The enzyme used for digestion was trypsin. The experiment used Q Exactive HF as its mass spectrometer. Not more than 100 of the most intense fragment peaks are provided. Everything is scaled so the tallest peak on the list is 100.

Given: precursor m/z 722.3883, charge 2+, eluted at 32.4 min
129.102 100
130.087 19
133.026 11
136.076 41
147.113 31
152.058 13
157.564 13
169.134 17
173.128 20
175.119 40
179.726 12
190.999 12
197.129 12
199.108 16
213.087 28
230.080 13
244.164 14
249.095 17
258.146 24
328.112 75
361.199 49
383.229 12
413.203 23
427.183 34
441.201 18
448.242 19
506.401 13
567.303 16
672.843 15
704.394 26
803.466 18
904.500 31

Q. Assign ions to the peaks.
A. y1-H2O at 129.102; y1-NH3 at 130.087; y1 at 147.113; a2 at 169.134; b2 at 197.129; y2-H2O at 258.146; PDD internal at 328.112; b4 at 427.183; PDDI internal at 441.201; y4 at 448.242; y6 at 704.394; y7 at 803.466; y8 at 904.500

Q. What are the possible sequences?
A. VPDDITVKQATEK (prob. 0.99)

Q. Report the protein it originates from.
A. Class I hydrophobin 1 (rodA, P41746, Aspergillus fumigatus), residues 43 to 55 (other genes whose proteins hold it: 5).

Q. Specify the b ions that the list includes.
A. b2 and b4.

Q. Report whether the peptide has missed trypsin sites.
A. 1 missed: after K8.